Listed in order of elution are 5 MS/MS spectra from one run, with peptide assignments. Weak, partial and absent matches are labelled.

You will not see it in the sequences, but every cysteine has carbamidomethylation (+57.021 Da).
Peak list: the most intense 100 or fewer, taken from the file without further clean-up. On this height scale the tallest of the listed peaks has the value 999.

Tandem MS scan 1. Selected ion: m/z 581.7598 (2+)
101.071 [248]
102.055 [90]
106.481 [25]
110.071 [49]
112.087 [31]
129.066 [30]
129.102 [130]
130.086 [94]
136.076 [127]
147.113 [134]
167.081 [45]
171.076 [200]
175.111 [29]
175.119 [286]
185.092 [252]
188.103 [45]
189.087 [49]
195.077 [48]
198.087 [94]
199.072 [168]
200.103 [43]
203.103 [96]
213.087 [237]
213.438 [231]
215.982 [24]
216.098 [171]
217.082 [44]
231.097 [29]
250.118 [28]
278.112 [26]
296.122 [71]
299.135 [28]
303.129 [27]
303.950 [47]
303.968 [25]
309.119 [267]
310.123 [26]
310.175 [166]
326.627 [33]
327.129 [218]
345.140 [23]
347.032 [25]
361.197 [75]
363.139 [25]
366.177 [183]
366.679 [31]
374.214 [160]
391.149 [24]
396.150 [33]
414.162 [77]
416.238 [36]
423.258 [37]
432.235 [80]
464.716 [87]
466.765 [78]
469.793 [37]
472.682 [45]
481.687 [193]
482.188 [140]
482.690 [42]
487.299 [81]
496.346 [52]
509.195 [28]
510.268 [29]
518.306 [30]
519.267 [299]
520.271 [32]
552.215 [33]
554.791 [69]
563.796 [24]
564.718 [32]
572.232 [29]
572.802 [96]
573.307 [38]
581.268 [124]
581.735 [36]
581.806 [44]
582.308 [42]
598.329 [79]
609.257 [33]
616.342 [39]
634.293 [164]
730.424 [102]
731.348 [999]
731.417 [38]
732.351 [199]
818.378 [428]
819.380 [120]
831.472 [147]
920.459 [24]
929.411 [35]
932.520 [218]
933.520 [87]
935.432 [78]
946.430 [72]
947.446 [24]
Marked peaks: y1 175.119 | y2 361.197 | y3 432.235 | y4 519.267 | y5 634.293 | y6 731.348 | y6++ 366.177 | y7 818.378 | y8 946.430 | b2 217.082 | b3 345.140 | y8-NH3 929.411 | y8-H2O++ 464.716 | b2-H2O 199.072 | b3-H2O 327.129 | b4-H2O 414.162 | a1 102.055 | a2 189.087 | internal-SQS 303.129 | imm. Q 101.071 | imm. R-NH3 112.087 | y6++ isotope 366.679 | y4 isotope 520.271 | y6 isotope 732.351 | y7 isotope 819.380
Likeliest peptide: ESQSPDSAWR
Assignment confidence: 0.99
PTMs: none | Elemental formula: C48H71N15O19 | Calculated mass: 1161.5051 Da

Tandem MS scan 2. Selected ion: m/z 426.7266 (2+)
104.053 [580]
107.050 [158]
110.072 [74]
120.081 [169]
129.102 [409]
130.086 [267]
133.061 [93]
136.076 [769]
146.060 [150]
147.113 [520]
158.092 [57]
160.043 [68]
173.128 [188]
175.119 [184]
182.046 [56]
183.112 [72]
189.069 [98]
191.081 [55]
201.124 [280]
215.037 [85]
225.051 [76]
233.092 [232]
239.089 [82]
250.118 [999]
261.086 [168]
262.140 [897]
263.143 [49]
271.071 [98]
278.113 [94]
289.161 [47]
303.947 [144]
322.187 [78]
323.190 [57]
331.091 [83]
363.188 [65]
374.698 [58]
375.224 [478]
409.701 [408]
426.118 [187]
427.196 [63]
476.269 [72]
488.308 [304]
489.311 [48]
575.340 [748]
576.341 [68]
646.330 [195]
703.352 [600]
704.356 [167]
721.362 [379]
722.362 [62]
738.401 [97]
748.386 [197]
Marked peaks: y1 147.113 | y2 262.140 | y3 375.224 | y4 488.308 | y5 575.340 | y6 738.401 | b2 278.113 | y1-H2O 129.102 | y1-NH3 130.086 | b2-NH3 261.086 | a2 250.118 | internal-SL-CO 173.128 | internal-SL-H2O 183.112 | internal-SL 201.124 | imm. Y 136.076 | y2 isotope 263.143 | y4 isotope 489.311 | y5 isotope 576.341
Likeliest peptide: NYSLIDK
Assignment confidence: 0.99
PTMs: none | Elemental formula: C38H61N9O13 | Calculated mass: 851.4389 Da

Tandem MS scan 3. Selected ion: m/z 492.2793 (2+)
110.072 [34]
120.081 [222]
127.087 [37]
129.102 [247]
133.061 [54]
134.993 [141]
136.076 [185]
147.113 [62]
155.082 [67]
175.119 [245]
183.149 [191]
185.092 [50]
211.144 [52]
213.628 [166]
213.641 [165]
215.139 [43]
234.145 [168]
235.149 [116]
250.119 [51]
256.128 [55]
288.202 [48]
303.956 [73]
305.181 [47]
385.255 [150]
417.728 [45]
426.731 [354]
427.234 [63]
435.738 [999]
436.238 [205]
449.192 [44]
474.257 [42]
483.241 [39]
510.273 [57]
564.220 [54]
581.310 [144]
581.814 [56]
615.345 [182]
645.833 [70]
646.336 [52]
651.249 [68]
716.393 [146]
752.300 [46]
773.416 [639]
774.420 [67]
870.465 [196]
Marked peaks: y1 175.119 | y2 288.202 | y3 385.255 | y5 615.345 | y6 716.393 | y7 773.416 | y8 870.465 | y8++ 435.738 | b2 211.144 | y8-H2O++ 426.731 | a2 183.149 | internal-PG-CO 127.087 | internal-PG 155.082 | internal-PGT 256.128 | y8-H2O++ isotope 427.234 | y8++ isotope 436.238 | y7 isotope 774.420
Likeliest peptide: LPGTTEPLR
Assignment confidence: 0.99
PTMs: none | Elemental formula: C43H74N12O14 | Calculated mass: 982.5447 Da

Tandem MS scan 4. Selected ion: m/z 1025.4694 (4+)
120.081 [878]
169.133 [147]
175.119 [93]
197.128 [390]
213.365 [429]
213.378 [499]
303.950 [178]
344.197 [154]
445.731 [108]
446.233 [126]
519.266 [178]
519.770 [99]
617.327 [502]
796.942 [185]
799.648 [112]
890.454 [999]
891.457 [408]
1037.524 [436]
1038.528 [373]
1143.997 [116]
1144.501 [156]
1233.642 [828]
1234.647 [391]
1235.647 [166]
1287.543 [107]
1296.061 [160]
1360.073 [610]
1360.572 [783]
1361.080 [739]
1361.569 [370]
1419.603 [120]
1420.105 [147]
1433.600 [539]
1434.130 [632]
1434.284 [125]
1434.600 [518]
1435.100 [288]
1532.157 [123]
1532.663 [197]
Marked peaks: y1 175.119 | y8 890.454 | y8++ 445.731 | y9 1037.524 | y9++ 519.266 | y11 1233.642 | y11++ 617.327 | b21++ 1143.997 | b25++ 1360.073 | b26++ 1433.600 | internal-PV-CO 169.133 | internal-PV 197.128 | internal-FPV 344.197 | imm. F 120.081 | y9++ isotope 519.770 | y8 isotope 891.457 | y9 isotope 1038.528 | b21++ isotope 1144.501 | y11 isotope 1234.647 | y11 2nd isotope 1235.647 | b25++ isotope 1360.572 | b25++ 2nd isotope 1361.080
Likeliest peptide: GDEADDERSELVSEGRPVETDSESEFPVFPTTLTSDR
Assignment confidence: 0.60

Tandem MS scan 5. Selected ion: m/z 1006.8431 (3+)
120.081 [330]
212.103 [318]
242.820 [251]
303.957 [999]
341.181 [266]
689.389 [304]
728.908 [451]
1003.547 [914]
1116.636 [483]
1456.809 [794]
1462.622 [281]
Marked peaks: y6 689.389 | y9 1003.547 | y10 1116.636 | y14 1456.809 | y14++ 728.908 | internal-PN 212.103 | internal-PGSV 341.181
Likeliest peptide: GYPNIDPETDPYVTPGSVINSLSINTVR
Assignment confidence: 0.60

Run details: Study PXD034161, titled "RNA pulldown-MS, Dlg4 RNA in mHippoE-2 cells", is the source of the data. This sample is of Mus musculus origin. The digestion used trypsin. For these measurements the instrument was Q Exactive HF.